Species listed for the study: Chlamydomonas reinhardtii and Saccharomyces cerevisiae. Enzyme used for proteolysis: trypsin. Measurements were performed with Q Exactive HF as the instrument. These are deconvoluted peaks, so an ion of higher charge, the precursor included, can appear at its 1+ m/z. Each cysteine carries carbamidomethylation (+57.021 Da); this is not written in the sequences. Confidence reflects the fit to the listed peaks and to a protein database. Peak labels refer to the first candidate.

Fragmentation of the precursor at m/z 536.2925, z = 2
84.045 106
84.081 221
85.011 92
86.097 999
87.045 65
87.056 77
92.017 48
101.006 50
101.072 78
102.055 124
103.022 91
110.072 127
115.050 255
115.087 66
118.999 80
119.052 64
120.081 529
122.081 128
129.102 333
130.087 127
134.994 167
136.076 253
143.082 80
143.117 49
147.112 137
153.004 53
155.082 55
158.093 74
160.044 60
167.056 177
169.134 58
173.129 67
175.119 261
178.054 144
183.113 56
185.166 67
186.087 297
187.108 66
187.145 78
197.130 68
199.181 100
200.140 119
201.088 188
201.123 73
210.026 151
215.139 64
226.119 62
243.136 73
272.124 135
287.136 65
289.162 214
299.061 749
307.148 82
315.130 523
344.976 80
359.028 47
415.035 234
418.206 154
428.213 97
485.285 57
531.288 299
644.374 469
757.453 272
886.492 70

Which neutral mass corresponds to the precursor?
Computed: 1070.570 Da. Method: (m/z − 1.00728) × 2.

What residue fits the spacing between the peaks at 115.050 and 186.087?
Spacing 71.037 -> alanine (A), residue mass 71.037.

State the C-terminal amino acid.
That is arginine (R).

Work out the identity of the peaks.
y1 +R (175.119), y2 +N (289.162), y3 +E (418.206), y4 +L (531.288), y5 +L (644.374), y6 +I (757.453), y7 +E (886.492), b1 +(+43.01)-A (115.050), b2 +A (186.087), b3 +E (315.130), b4 +I (428.213), a1 (87.056), a2 (158.093), a3 (287.136), int(AE) (201.088), int(EI-28) (215.139), int(EI) (243.136), Imm-E-18 (84.045), Imm-L/I (86.097), Imm-E (102.055)

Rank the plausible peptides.
1) (+43.01)-AAEILLENR (90%)

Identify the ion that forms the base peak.
m/z 86.097 is identified as Imm-L/I, representing the immonium ion of leucine or isoleucine.

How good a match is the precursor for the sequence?
Calculated m/z 536.2933 implies an error of -1.5 ppm.

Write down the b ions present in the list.
b1, b2, b3 and b4.

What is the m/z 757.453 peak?
m/z 757.453: y6, the last 6 residues (ILLENR), charge 1+.